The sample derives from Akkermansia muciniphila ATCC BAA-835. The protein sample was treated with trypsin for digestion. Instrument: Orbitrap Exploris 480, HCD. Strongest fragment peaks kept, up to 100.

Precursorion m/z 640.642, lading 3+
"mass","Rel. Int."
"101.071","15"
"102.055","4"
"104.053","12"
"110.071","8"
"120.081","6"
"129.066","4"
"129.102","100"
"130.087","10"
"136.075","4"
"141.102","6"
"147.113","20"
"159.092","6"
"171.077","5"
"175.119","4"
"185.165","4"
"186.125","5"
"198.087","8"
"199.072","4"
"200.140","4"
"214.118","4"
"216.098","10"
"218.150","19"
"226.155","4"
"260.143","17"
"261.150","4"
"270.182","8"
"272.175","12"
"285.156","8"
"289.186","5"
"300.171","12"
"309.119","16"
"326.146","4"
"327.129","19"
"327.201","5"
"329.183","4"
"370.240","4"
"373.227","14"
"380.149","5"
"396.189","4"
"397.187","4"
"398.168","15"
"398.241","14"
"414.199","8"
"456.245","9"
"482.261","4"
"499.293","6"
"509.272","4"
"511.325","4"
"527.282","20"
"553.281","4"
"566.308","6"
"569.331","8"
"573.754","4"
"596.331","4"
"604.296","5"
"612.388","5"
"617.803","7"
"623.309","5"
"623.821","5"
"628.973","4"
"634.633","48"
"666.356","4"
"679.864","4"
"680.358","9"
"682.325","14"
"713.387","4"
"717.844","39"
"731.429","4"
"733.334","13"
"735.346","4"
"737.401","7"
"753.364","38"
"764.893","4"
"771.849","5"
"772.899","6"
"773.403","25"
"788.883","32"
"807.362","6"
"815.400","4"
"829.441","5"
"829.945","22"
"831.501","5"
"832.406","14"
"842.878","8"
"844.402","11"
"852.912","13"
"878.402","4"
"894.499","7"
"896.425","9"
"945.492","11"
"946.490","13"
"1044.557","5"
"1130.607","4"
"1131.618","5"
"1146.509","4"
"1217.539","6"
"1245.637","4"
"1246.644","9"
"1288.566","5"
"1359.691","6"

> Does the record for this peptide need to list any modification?
No.

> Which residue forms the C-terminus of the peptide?
Lysine (K)

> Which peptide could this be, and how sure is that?
QSQAAAEEVMRQCQAAAK, probability 99%

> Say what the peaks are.
101.071  a1+
102.055  immonium E
104.053  immonium M
129.102  y1-H2O+
130.087  y1-NH3+
147.113  y1+
198.087  b2-H2O+
199.072  b2-NH3+
200.140  y2-H2O+
214.118  int. AAA
216.098  b2+
218.150  y2+
289.186  y3+
326.146  b3-H2O+
327.129  b3-NH3+
397.187  b4-H2O+
398.168  b4-NH3+
553.281  y10++
617.803  y11++
634.633  p-H2O+++
682.325  y12++
717.844  y13++
753.364  y14++
771.849  b14-H2O++
788.883  y15++
807.362  b15-H2O++
842.878  b16-H2O++
844.402  y16-NH3++
852.912  y16++
878.402  b17-H2O++
896.425  y17++
Likely interfering peptide: MKIWLDGKLVEQEEAK/3 at m/z 639.68, with b2+ 260.143, b3+ 373.227, y5+ 604.296, y6+ 733.334, y7+ 832.406, y8+ 945.492, y10+ 1130.607, y11+ 1245.637